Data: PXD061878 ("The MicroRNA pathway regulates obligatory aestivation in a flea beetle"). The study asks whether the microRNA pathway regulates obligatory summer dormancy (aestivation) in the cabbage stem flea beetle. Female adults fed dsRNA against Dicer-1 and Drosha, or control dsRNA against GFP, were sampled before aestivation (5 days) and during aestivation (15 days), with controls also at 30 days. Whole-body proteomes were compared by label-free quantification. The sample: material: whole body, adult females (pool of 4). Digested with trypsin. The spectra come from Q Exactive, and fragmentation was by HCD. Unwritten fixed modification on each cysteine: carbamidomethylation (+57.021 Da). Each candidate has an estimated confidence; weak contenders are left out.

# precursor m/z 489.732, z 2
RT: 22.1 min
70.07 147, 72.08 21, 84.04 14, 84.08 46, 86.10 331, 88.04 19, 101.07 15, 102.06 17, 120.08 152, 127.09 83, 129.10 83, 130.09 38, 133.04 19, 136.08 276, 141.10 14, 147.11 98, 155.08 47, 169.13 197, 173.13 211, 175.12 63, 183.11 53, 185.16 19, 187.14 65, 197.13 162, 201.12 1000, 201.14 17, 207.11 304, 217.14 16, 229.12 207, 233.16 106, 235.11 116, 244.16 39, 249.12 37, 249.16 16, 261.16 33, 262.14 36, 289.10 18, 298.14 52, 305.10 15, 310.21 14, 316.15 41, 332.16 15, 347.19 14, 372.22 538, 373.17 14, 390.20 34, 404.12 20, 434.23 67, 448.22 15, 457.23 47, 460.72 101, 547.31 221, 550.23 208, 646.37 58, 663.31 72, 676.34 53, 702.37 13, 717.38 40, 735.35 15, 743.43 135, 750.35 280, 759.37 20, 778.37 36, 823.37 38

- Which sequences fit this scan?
  DLSICQDK (very strong)

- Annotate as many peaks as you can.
  147.11: y1 +K, 262.14: y2 +D, 390.20: y3 +Q, 550.23: y4 +C, 663.31: y5 +I, 332.16: y5²⁺, 750.35: y6 +S, 229.12: b2 +DL, 316.15: b3 +S, 129.10: y1-H2O, 130.09: y1-NH3, 373.17: y3-NH3, 298.14: b3-H2O, 88.04: a1, 201.12: a2, 404.12: internal-CQD, 84.04: Q-NH3 immonium, 84.08: K-NH3 immonium, 86.10: L/I immonium, 101.07: Q immonium, 133.04: C(cam) immonium

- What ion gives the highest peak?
  Assignment for m/z 201.12: a2, i.e. the first 2 residues (DL), charge 1+, minus CO.

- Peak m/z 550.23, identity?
  m/z 550.23 is labelled y4, which refers to the last 4 residues (CQDK), charge 1+.

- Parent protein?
  alpha-glucosidase (PSYICH_LOCUS2102, A0A9P0CI95), residues 255 to 262.

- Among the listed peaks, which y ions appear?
  y1, y2, y3, y4, y5 and y6.